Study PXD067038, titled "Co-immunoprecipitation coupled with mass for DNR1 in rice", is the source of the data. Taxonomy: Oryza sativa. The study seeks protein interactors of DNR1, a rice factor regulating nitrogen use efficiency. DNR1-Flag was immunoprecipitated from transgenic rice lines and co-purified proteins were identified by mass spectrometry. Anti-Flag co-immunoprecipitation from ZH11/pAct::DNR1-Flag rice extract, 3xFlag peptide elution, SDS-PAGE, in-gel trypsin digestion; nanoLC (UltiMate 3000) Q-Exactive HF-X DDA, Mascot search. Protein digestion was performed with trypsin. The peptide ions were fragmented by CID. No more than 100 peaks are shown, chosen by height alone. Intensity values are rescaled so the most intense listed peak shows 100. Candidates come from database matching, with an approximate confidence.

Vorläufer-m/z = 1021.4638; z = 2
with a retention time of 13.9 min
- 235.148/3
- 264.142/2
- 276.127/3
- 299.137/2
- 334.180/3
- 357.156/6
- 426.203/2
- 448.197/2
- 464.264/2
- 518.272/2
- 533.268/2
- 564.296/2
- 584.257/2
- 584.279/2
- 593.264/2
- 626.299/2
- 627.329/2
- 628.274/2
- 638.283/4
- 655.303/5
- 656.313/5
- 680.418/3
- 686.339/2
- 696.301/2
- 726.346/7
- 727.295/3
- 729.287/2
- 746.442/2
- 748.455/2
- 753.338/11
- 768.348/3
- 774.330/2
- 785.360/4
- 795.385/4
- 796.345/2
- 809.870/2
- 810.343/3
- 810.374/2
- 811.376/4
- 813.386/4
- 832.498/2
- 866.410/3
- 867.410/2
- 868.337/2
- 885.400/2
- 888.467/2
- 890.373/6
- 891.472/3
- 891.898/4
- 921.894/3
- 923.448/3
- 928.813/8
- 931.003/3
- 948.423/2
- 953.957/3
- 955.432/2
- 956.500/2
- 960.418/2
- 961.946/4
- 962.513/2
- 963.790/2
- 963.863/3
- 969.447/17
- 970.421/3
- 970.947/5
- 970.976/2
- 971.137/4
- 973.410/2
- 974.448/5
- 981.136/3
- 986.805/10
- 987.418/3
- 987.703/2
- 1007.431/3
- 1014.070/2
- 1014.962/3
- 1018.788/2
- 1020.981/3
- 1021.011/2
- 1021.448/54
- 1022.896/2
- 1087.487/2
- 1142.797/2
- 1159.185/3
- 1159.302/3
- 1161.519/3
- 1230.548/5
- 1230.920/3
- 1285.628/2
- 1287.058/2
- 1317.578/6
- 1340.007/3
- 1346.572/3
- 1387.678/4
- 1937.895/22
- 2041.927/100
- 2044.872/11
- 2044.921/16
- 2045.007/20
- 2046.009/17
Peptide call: VYYGTAASAANYGGYGGNASK - probable
Theoretical neutral mass: 2040.9177 Da
Precursor error: -2.3 ppm
Share of listed intensity explained: 27%
Cleavages seen: 8 of 20
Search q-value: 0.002
Protein's organism: Oryza sativa
Measured neutral mass: 2040.913 Da
Peak assignments: {"235.148": "a2", "426.203": "b3", "533.268": "y6", "584.279": "b5", "655.303": "b6", "726.346": "b7", "753.338": "y8", "813.386": "b8", "866.410": "b9-H2O", "867.410": "b9-H2O M+1", "955.432": "y10-H2O", "1087.487": "y11", "2041.927": "parent"}